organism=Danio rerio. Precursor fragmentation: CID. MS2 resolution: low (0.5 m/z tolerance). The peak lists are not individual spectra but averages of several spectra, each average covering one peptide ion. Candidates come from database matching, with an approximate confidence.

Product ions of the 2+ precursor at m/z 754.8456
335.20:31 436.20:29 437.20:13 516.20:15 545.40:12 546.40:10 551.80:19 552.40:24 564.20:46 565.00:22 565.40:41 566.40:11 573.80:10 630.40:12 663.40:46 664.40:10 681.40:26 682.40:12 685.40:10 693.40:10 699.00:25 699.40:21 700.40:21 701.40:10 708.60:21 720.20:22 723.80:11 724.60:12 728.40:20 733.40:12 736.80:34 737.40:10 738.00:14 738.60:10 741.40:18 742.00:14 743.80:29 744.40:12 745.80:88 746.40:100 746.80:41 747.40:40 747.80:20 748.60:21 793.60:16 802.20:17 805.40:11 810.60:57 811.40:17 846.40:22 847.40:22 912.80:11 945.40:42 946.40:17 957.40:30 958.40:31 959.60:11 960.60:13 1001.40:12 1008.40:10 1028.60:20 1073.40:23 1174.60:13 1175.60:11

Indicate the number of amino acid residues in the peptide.
12 amino acid residues.

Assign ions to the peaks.
y2 = 335.20, y3 = 436.20, y4 = 564.20, y5 = 663.40, y6 = 810.60, y7 = 957.40, y8 = 1028.60, b5 = 552.40, b6 = 699.40, b7 = 846.40, b8 = 945.40, b9 = 1073.40, b10 = 1174.60, p-H2O(2+) = 745.80, y5 13C = 664.40, y6 13C = 811.40, b8 13C = 946.40, b10 13C = 1175.60

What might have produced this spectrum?
#1 (+42.01)-TSSYAFFVQTC(+57.02)R	0.99